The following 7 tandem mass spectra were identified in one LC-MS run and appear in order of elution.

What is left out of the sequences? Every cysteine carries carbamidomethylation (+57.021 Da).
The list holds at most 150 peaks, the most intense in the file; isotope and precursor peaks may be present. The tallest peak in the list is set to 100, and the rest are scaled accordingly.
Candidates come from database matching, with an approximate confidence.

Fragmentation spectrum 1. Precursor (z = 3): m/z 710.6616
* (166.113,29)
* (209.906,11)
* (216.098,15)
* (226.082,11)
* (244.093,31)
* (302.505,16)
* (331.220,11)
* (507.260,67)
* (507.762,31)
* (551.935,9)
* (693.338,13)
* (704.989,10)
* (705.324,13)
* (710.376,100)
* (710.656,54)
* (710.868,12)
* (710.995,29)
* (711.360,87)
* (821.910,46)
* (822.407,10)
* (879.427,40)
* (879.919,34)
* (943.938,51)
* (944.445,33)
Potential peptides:
#1 NEEDGSIKEDSPTPGQDRR, probability 0.90
Mass error: +0.4 ppm | Share of listed intensity explained: 54% | Protein's organism: Nasonia vitripennis | Observed mass: 2128.963 Da
Matched peaks: y2 = 331.22, y2++ = 166.11, y9++ = 507.26, y12++ = 693.34, y15++ = 821.91, y16++ = 879.43, y17++ = 943.94, b2 = 244.09, b2-H2O = 226.08, a2 = 216.10, parent-NH3+++ = 704.99, y9++ 13C = 507.76, parent-NH3+++ 13C = 705.32, y15++ 13C = 822.41, y17++ 13C = 944.45

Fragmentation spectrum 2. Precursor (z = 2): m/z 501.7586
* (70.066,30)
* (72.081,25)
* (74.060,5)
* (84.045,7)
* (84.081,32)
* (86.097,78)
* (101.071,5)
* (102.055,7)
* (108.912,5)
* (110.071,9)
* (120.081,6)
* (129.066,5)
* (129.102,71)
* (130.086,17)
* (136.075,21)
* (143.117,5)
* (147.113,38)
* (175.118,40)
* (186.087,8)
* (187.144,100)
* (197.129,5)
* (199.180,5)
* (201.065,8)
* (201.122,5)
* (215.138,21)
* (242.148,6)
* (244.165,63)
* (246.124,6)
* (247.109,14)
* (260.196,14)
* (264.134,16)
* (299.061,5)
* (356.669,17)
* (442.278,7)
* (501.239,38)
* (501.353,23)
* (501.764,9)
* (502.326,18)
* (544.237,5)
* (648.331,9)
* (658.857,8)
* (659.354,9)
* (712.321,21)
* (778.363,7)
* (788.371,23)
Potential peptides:
#1 TIDNTVDPK, probability 0.90
Mass error: -0.3 ppm | Share of listed intensity explained: 59% | Observed mass: 1001.503 Da
Matched peaks: y1 = 147.11, y2 = 244.17, y7 = 788.37, b2 = 215.14, y1-H2O = 129.10, y1-NH3 = 130.09, b2-H2O = 197.13, a1 = 74.06, a2 = 187.14, internal TV = 201.12, Imm-P = 70.07, Imm-V = 72.08, Imm-K-NH3 = 84.08, Imm-L/I = 86.10

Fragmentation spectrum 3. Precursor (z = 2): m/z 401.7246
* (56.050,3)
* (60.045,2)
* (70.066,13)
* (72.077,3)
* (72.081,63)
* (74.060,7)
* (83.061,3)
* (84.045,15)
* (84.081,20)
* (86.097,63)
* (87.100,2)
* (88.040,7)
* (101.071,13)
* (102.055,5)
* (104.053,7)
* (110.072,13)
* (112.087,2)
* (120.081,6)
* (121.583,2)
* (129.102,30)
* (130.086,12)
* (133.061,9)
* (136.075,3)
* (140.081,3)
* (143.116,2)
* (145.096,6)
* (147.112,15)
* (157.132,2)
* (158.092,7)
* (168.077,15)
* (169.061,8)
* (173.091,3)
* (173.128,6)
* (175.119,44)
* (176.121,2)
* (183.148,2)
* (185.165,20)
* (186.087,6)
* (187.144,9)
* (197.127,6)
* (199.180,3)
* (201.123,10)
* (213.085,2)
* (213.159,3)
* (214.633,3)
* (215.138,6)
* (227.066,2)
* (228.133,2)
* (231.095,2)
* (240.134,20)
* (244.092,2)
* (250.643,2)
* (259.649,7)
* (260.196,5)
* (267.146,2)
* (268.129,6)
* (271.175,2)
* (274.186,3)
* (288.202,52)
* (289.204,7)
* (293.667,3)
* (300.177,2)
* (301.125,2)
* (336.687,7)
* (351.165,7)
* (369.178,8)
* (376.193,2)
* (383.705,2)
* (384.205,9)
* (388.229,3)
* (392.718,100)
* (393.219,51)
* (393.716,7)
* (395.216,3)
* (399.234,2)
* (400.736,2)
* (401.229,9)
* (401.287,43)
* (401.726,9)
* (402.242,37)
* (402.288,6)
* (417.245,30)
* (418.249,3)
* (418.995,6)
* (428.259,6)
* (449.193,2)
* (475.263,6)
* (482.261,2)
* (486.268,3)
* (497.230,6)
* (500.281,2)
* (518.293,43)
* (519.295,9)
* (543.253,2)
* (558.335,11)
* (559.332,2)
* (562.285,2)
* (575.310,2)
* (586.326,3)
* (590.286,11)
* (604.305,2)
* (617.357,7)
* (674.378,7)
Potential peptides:
#1 QGVTELR, probability 0.99
Mass error: +0.2 ppm | Share of listed intensity explained: 58% | Protein's organism: Nasonia vitripennis | Observed mass: 801.435 Da
Matched peaks: y1 = 175.12, y2 = 288.20, y3 = 417.25, y4 = 518.29, y4++ = 259.65, y5 = 617.36, y6 = 674.38, b2 = 186.09, y2-NH3 = 271.18, y3-H2O = 399.23, y4-H2O = 500.28, y4-H2O++ = 250.64, y5-H2O++ = 300.18, b2-H2O = 168.08, b2-NH3 = 169.06, b3-H2O = 267.15, b3-NH3 = 268.13, b4-NH3 = 369.18, b5-H2O = 497.23, a1 = 101.07, a2 = 158.09, parent-H2O++ = 392.72, parent++ = 401.73, internal VT-CO = 173.13, internal VT = 201.12, internal TE-H2O = 213.09, internal TE = 231.10, Imm-V = 72.08, Imm-T = 74.06, Imm-E-H2O = 84.05, Imm-L/I = 86.10, Imm-E = 102.06, Imm-R-NH3 = 112.09, Imm-L/I 13C = 87.10, y1 13C = 176.12, y2 13C = 289.20, parent-H2O++ 13C = 393.22, y3 13C = 418.25, y4 13C = 519.30

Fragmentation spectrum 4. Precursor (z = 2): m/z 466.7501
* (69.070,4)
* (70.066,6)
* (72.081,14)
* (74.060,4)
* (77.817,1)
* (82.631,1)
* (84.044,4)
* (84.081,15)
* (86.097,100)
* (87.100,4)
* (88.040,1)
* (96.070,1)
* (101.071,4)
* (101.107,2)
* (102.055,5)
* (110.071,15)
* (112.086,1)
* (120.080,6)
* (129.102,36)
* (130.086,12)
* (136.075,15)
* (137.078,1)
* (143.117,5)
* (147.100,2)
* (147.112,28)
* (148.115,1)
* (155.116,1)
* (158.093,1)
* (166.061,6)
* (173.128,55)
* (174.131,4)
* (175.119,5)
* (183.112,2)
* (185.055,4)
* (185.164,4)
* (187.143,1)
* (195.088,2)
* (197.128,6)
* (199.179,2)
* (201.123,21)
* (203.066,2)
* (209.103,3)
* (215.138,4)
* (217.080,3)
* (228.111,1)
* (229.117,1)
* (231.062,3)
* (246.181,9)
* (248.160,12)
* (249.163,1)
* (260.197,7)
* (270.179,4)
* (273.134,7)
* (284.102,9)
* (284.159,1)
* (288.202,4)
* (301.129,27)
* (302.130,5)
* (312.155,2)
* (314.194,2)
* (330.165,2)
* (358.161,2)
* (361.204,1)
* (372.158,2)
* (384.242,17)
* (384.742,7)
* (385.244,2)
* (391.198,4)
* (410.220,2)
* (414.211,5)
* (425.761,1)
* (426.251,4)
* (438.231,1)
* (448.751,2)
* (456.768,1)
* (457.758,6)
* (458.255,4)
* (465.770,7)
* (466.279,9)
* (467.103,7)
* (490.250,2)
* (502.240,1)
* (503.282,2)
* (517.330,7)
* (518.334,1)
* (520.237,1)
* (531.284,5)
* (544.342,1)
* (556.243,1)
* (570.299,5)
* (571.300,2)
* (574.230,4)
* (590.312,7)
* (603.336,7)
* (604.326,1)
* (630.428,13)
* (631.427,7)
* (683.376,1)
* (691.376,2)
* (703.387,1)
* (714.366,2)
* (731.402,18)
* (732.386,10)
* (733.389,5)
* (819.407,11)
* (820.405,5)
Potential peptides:
#1 ISELEDVK, probability 0.98
Mass error: -0.6 ppm | Share of listed intensity explained: 49% | Observed mass: 931.486 Da
Matched peaks: y1 = 147.11, y2 = 246.18, y3 = 361.20, y4 = 490.25, y5 = 603.34, y7 = 819.41, b2 = 201.12, b3 = 330.17, y1-H2O = 129.10, y1-NH3 = 130.09, y6-H2O = 714.37, b2-H2O = 183.11, b3-H2O = 312.16, a2 = 173.13, internal SE = 217.08, internal LED = 358.16, Imm-V = 72.08, Imm-E-H2O = 84.04, Imm-K-NH3 = 84.08, Imm-L/I = 86.10, Imm-D = 88.04, Imm-K = 101.11, Imm-E = 102.06, Imm-L/I 13C = 87.10, y1 13C = 148.12, a2 13C = 174.13, y7 13C = 820.41

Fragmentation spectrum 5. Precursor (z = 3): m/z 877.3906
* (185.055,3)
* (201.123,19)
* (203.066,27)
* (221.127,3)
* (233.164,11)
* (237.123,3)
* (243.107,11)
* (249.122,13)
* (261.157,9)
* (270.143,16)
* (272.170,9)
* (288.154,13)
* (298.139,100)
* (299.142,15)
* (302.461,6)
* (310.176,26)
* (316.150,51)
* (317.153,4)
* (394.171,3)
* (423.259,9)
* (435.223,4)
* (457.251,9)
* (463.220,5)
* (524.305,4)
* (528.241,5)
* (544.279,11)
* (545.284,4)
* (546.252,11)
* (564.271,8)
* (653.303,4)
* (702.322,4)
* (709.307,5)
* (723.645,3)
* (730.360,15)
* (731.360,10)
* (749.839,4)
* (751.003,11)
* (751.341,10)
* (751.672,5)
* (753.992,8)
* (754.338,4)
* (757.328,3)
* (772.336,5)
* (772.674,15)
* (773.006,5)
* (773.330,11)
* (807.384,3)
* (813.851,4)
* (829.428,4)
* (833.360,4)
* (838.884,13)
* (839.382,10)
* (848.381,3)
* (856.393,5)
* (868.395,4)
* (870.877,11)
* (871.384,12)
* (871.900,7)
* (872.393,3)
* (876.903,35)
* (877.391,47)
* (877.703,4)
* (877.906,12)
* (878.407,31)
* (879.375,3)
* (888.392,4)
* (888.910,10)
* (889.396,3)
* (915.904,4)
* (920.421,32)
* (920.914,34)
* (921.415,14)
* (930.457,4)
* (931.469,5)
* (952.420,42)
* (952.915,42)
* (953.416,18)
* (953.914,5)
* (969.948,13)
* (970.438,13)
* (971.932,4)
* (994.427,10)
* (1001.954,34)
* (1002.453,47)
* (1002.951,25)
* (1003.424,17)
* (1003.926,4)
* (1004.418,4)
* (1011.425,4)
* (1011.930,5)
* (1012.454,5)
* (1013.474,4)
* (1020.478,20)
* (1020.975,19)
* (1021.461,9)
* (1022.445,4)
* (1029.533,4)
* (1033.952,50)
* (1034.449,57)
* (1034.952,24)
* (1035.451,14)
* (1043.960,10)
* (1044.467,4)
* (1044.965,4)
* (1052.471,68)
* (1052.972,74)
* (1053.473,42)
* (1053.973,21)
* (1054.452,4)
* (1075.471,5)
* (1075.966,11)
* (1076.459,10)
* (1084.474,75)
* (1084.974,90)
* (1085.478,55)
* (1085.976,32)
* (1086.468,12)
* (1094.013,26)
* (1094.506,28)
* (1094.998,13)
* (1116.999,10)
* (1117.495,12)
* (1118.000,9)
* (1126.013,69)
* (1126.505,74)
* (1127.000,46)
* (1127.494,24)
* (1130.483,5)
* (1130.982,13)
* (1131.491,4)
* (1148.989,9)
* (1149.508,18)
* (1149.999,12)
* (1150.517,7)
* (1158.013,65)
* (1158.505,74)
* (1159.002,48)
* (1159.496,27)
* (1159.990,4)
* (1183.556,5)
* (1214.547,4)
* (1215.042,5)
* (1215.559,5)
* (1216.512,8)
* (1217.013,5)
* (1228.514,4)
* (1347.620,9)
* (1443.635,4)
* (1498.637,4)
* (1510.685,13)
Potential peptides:
#1 DSIFTYYNQEHREEM(ox)M(ox)TLYK, probability 0.99
Mass error: +1.3 ppm | Share of listed intensity explained: 71% | Protein's organism: Nasonia vitripennis | Observed mass: 2629.150 Da
Matched peaks: y2 = 310.18, y3 = 423.26, y4 = 524.31, y11 = 1498.64, y11++ = 749.84, y12++ = 813.85, y13++ = 870.88, y14++ = 952.42, y15++ = 1033.95, y16++ = 1084.47, y17++ = 1158.01, y17+++ = 772.34, y18++ = 1214.55, b2 = 203.07, b3 = 316.15, b4 = 463.22, b5 = 564.27, y9-NH3 = 1215.56, y13-CH4SO++ = 838.88, y14-CH4SO++ = 920.42, y15-CH4SO++ = 1001.95, y16-CH4SO++ = 1052.47, y16-H2O++ = 1075.47, y16-NH3++ = 1075.97, y17-CH4SO++ = 1126.01, y17-H2O++ = 1148.99, y17-NH3++ = 1149.51, b2-H2O = 185.06, b3-H2O = 298.14, b5-H2O = 546.25, b6-H2O = 709.31, b13-H2O++ = 833.36, a3 = 288.15, a4 = 435.22, parent+++ = 877.39, internal SI = 201.12, internal FT-CO = 221.13, internal IF-CO = 233.16, internal NQ = 243.11, internal FT = 249.12, internal IF = 261.16, b3-H2O 13C = 299.14, b3 13C = 317.15, y13-CH4SO++ 13C = 839.38, y13++ 13C = 871.38, y14++ 13C = 952.92, y14++ 13C2 = 953.42, y14++ 13C3 = 953.91, y15-CH4SO++ 13C = 1002.45, y15-CH4SO++ 13C2 = 1002.95, y15++ 13C = 1034.45, y15++ 13C2 = 1034.95, y15++ 13C3 = 1035.45, y16-CH4SO++ 13C = 1052.97, y16-CH4SO++ 13C2 = 1053.47, y16-CH4SO++ 13C3 = 1053.97, y16-NH3++ 13C = 1076.46, y16++ 13C = 1084.97, y16++ 13C2 = 1085.48, y16++ 13C3 = 1085.98, y17-CH4SO++ 13C = 1126.51, y17-CH4SO++ 13C2 = 1127.00, y17-CH4SO++ 13C3 = 1127.49, y17++ 13C = 1158.51, y17++ 13C2 = 1159.00, y17++ 13C3 = 1159.50, y18++ 13C = 1215.04

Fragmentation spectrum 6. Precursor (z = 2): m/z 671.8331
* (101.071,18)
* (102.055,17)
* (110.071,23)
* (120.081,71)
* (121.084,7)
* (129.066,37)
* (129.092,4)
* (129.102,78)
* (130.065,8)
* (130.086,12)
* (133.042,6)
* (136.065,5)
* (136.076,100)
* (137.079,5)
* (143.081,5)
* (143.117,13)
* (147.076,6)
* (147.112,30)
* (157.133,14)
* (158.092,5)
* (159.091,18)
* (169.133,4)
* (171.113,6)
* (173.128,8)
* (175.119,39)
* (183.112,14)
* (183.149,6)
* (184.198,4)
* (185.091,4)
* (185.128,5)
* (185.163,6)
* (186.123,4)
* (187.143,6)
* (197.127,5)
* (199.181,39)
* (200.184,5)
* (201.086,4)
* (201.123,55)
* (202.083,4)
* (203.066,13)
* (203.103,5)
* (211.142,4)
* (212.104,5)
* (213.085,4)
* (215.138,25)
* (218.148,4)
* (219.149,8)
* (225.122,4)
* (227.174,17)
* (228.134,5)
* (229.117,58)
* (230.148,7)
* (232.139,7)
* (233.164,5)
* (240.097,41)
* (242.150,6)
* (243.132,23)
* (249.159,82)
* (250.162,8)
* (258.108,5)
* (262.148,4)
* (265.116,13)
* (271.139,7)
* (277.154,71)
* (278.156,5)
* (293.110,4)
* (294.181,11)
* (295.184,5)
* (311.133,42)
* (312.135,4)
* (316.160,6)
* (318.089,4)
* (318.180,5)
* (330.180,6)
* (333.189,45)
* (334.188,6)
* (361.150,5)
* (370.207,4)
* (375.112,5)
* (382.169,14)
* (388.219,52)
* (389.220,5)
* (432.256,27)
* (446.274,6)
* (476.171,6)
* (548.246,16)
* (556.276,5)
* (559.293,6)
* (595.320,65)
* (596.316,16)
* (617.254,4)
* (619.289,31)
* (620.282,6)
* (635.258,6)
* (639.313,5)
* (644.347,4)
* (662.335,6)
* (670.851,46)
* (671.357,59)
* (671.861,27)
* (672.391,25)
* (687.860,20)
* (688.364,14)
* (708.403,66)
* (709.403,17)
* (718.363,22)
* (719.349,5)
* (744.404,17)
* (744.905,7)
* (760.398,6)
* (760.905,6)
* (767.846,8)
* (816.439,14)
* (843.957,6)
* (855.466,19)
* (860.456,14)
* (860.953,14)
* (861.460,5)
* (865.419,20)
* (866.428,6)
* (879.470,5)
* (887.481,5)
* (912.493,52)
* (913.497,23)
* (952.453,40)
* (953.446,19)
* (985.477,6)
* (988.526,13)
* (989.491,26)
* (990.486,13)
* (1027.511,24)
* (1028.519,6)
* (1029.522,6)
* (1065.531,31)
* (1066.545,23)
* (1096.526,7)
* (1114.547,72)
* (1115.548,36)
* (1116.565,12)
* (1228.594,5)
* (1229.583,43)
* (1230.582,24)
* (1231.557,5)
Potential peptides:
#1 IDSDGFLYVTGR, probability 0.99
Mass error: -3.6 ppm | Share of listed intensity explained: 36% | Protein's organism: Nasonia vitripennis | Observed mass: 1341.652 Da
Matched peaks: y1 = 175.12, y2 = 232.14, y3 = 333.19, y4 = 432.26, y5 = 595.32, y6 = 708.40, y7 = 855.47, y8 = 912.49, y9 = 1027.51, y10 = 1114.55, y11 = 1229.58, b2 = 229.12, b6 = 635.26, y1-NH3 = 158.09, y3-NH3 = 316.16, y10-H2O = 1096.53, b6-H2O = 617.25, a2 = 201.12, internal GFL = 318.18, internal DSDG = 375.11, Imm-F = 120.08, Imm-Y = 136.08, Imm-F 13C = 121.08, Imm-Y 13C = 137.08, y6 13C = 709.40, y8 13C = 913.50, y9 13C = 1028.52, y9 13C2 = 1029.52, y10 13C = 1115.55, y11 13C = 1230.58

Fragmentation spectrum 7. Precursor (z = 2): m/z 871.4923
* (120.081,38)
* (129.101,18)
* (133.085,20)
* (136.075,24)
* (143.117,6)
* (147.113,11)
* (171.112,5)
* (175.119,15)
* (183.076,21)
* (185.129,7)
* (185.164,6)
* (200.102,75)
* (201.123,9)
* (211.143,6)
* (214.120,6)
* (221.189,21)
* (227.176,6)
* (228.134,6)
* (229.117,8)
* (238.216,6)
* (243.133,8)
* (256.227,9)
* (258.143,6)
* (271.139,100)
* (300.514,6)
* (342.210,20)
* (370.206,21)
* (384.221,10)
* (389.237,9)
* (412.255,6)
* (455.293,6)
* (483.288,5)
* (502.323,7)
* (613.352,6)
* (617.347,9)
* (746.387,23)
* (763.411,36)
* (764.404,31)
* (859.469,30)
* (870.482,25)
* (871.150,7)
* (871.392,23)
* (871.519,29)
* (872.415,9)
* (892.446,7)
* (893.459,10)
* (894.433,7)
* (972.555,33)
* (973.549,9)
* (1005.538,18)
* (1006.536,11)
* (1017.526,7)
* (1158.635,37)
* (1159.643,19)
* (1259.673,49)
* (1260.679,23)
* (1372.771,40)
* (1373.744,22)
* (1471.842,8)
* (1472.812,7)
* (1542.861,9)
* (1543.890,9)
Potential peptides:
#1 AQAVLTWILEDIIEK, probability 0.99
Mass error: +2.2 ppm | Share of listed intensity explained: 59% | Protein's organism: Nasonia vitripennis | Observed mass: 1740.970 Da
Matched peaks: y1 = 147.11, y3 = 389.24, y4 = 502.32, y5 = 617.35, y6 = 746.39, y7 = 859.47, y8 = 972.56, y9 = 1158.64, y10 = 1259.67, y11 = 1372.77, y12 = 1471.84, y13 = 1542.86, b2 = 200.10, b3 = 271.14, b4 = 370.21, b5 = 483.29, y1-H2O = 129.10, y2-H2O = 258.14, b2-NH3 = 183.08, a4 = 342.21, a5 = 455.29, internal AV-CO = 143.12, internal AV = 171.11, internal DI-CO = 201.12, internal IL = 227.18, internal DI = 229.12, internal LE = 243.13, internal QAVL = 412.26, y8 13C = 973.55, y9 13C = 1159.64, y10 13C = 1260.68

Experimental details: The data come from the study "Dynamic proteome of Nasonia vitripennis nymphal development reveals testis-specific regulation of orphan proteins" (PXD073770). The biological source of the sample is Nasonia vitripennis. Protein digestion was performed with trypsin. The experiment used Q Exactive HF as its mass spectrometer.